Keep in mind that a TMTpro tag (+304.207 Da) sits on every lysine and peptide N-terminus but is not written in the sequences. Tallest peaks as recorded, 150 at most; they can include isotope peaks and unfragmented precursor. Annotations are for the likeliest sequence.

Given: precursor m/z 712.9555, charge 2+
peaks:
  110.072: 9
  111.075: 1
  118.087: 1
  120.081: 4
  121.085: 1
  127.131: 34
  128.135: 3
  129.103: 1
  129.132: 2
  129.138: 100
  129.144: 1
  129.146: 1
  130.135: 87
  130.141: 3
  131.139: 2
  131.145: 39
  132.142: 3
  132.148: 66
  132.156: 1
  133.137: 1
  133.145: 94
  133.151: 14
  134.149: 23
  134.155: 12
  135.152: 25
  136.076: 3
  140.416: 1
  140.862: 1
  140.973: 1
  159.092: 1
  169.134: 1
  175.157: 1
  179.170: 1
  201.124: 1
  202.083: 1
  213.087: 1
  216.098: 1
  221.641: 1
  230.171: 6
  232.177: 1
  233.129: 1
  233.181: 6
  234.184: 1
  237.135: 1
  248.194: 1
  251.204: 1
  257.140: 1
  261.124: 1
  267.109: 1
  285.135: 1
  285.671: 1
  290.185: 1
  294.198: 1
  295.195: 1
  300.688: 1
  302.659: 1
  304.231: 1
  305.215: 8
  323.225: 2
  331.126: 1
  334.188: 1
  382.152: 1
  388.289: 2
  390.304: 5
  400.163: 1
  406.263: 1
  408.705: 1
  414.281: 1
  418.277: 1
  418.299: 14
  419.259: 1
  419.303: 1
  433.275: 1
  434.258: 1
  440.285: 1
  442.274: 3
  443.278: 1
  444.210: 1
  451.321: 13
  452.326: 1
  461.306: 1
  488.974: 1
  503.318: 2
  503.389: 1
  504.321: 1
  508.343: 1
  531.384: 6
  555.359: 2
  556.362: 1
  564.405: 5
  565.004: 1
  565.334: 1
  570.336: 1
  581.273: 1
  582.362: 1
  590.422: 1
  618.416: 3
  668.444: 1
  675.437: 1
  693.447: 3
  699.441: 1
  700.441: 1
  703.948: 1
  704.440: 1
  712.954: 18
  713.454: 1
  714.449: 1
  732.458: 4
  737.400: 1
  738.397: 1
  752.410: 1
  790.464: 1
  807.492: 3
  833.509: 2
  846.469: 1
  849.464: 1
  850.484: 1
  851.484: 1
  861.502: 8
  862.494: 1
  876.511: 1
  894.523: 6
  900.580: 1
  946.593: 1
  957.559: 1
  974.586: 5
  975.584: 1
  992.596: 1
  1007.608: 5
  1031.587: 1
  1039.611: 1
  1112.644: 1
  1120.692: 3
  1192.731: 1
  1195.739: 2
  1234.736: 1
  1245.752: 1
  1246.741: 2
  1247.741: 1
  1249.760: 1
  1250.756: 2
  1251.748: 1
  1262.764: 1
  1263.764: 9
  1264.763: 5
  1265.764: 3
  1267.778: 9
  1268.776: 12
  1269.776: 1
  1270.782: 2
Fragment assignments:
mz,ion
451.32,y1+ +K
564.41,y2+ +L
693.45,y3+ +E
807.49,y4+ +N
894.52,y5+ +S
1007.61,y6+ +L
418.30,b1+ +L
531.38,b2+ +L
618.42,b3+ +S
732.46,b4+ +N
861.50,b5+ +E
974.59,b6+ +L
675.44,y3-H2O+
790.46,y4-NH3+
876.51,y5-H2O+
957.56,b6-NH3+
390.30,a1+
503.39,a2+
590.42,a3+
833.51,a5+
946.59,a6+
703.95,precursor-H2O++
704.44,precursor-NH3++
712.95,precursor++
331.13,int SNE
444.21,int LSNE
305.22,tag ion
127.13,reporter
128.14,reporter
129.13,reporter
129.14,reporter
129.14,reporter
129.15,reporter
130.14,reporter
130.14,reporter
131.14,reporter
131.15,reporter
132.14,reporter
132.15,reporter
133.14,reporter
133.15,reporter
133.15,reporter
134.15,reporter
134.16,reporter
135.15,reporter
419.30,b1+ isotope
452.33,y1+ isotope
713.45,precursor++ isotope
975.58,b6+ isotope
Match: LLSNELK - 0.99
Modifications: only the fixed ones
Formula: C52[13C]14H115N11[15N]4O18
Calculated monoisotopic mass: 1423.8896 Da
Share of listed intensity explained: 82%
Bonds covered: 6 of 6
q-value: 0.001
Source protein: Tropomyosin 3, gamma (Tpm3, D3Z6I8)
Protein positions: 233-239
Precursor neutral mass: 1423.896 Da
Residues the ladder does not order: none

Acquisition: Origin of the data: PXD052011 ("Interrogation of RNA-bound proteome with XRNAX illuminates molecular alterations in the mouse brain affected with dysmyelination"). The sample originates from Mus musculus. Trizol phase separation; XRNAX interphase extraction after 254 nm UV crosslinking, silica purification, RNase A; trypsin digestion, on-column TMT labelling, high-pH fractionation; nano-LC PepMap C18, Q Exactive HF-X, HCD, data-dependent acquisition. Conditions of this sample: material: whole brain. Digestion: trypsin. For these measurements the instrument was Q Exactive HF-X and fragmentation was done by HCD.